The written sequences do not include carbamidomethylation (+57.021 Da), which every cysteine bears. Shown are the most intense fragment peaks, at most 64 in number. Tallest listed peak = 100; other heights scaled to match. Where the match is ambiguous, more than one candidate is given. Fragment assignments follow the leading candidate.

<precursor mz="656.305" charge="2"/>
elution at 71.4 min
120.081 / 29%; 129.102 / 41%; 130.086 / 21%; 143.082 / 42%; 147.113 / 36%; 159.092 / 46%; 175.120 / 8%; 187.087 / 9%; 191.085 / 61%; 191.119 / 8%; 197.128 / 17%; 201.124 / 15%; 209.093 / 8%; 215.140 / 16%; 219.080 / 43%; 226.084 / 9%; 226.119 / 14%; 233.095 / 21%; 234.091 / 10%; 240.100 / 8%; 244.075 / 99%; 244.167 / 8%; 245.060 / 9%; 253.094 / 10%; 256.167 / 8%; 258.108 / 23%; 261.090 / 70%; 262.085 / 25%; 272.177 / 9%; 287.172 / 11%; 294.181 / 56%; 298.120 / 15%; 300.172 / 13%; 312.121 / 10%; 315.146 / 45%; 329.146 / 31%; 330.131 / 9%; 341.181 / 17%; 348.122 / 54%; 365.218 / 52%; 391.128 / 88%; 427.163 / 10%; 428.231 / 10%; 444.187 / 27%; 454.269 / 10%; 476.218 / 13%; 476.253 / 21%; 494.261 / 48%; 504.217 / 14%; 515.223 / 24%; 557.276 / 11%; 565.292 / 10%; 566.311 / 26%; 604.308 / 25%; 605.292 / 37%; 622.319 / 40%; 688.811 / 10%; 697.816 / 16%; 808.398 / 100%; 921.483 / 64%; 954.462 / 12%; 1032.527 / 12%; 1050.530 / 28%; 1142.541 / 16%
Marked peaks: 147.11 (y1) | 294.18 (y2) | 365.22 (y3) | 494.26 (y4) | 622.32 (y5) | 808.40 (y6) | 921.48 (y7) | 1050.53 (y8) | 262.09 (b2) | 391.13 (b3) | 504.22 (b4) | 129.10 (y1-H2O) | 130.09 (y1-NH3) | 476.25 (y4-H2O) | 604.31 (y5-H2O) | 605.29 (y5-NH3) | 244.08 (b2-H2O) | 234.09 (a2) | 476.22 (a4) | 233.10 (internal-ME-CO) | 240.10 (internal-QE-H2O) | 258.11 (internal-QE) | 261.09 (internal-ME) | 272.18 (internal-LW-CO) | 300.17 (internal-LW) | 315.15 (internal-WQ) | 329.15 (internal-QEA) | 428.23 (internal-LWQ) | 444.19 (internal-WQE) | 515.22 (internal-WQEA) | 557.28 (internal-ELWQ) | 120.08 (imm F) | 159.09 (imm W)
Best candidate: (carb)-SMELWQEAFK, probability 0.99
Calculated mass: 1310.5965 Da; Taxon: Homo sapiens; Residues the ladder does not order: S1-M2

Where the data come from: Origin (species): Homo sapiens. Sample conditions: clinical group: histologically normal; time: adult; material: monocytes; extract: basic reversed-phase peptide fractionation; method: basic reversed-phase fractionation, LTQ Orbitrap Elite; fraction: 26. The fragments were produced by HCD.